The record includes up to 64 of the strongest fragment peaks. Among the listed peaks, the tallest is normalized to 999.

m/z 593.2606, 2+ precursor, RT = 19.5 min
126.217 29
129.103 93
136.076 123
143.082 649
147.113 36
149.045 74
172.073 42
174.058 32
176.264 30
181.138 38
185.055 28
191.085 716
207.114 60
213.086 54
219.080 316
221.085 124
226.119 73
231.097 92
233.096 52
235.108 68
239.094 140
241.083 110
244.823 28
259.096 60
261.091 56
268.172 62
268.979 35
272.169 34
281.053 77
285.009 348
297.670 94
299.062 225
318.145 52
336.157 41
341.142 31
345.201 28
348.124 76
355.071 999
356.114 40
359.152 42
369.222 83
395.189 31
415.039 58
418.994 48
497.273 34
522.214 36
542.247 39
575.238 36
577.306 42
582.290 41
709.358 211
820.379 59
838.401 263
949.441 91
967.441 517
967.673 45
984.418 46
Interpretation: SMEEDPQTSR[Label:13C(6)], 0.99
Monoisotopic mass: 1184.5075 Da; Backbone bonds with an ion: 8 of 9; Protein's organism: Homo sapiens; Order not fixed by the main ion series: S1-M2
Peak labels: 191.085 = a2; 967.441 = y8; 219.080 = b2; 838.401 = y7; 709.358 = y6; 297.670 = y5²⁺; 949.441 = y8-H2O; 369.222 = y3; 348.124 = b3; 268.172 = y2; 820.379 = y7-H2O; 577.306 = y5-NH3; 181.138 = y1; 497.273 = y4

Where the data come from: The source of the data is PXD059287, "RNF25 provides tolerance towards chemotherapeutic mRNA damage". The analysed material came from Homo sapiens. Sample conditions: strain: HAP1; material: cells; dose: 5 µM; time: 4 hours; extract: diGly (ubiquitin remnant) peptide enrichment. Proteolysis was carried out with trypsin. Recorded with HCD fragmentation (instrument: Q Exactive Plus).